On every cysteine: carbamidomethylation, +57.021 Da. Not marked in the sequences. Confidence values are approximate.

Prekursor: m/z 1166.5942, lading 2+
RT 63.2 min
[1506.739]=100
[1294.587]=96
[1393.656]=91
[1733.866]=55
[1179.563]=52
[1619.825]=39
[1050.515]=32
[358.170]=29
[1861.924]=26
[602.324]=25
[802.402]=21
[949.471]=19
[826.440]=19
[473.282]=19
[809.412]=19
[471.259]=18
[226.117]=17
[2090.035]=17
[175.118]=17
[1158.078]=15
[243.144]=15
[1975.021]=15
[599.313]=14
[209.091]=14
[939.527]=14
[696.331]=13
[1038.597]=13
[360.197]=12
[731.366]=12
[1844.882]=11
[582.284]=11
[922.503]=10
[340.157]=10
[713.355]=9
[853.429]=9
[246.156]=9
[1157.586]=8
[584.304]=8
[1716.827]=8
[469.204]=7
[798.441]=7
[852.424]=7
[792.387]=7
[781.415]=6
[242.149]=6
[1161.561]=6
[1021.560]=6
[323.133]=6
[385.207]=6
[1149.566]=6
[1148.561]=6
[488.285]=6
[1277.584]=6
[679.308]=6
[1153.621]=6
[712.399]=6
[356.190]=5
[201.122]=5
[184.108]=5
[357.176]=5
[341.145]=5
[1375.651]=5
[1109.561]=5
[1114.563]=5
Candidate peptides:
  NKDLQNLLVDETFAEEINAR [secure, 99%]
Calculated monoisotopic mass: 2331.1707 Da | Precursor mass error: +1.4 ppm | Cleavages seen: 19 of 19 | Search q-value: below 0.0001 | Protein: 6-phosphogluconate dehydrogenase, decarboxylating (PTTT1_LOCUS53781, A0A8J9TGI3) | Protein positions: 179-198 | Measured neutral mass: 2331.174 Da
Fragment ions: 175.118 [y1+], 226.117 [b2-NH3+], 242.149 [int LQ], 243.144 [b2+], 246.156 [y2+], 340.157 [b3-H2O+], 341.145 [b3-NH3+], 356.190 [int LQN], 357.176 [int DLQ], 358.170 [b3+], 360.197 [y3+], 471.259 [b4+], 473.282 [y4+], 582.284 [b5-NH3+], 599.313 [b5+], 602.324 [y5+], 696.331 [b6-NH3+], 713.355 [b6+], 731.366 [y6+], 798.441 [a7+], 802.402 [y7+], 809.412 [b7-NH3+], 826.440 [b7+], 922.503 [b8-NH3+], 939.527 [b8+], 949.471 [y8+], 1021.560 [b9-NH3+], 1038.597 [b9+], 1050.515 [y9+], 1109.561 [y19++], 1153.621 [b10+], 1157.586 [p-H2O++], 1158.078 [p-NH3++], 1161.561 [y10-H2O+], 1179.563 [y10+], 1294.587 [y11+], 1375.651 [y12-H2O+], 1393.656 [y12+], 1506.739 [y13+], 1619.825 [y14+], 1716.827 [y15-NH3+], 1733.866 [y15+], 1844.882 [y16-NH3+], 1861.924 [y16+], 1975.021 [y17+], 2090.035 [y18+]

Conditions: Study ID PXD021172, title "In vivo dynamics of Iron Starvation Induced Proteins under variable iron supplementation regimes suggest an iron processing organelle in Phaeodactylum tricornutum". Organism of origin: Phaeodactylum tricornutum. Recorded for this sample: material: cells. Cleaved with trypsin. Source instrument: Q Exactive Plus.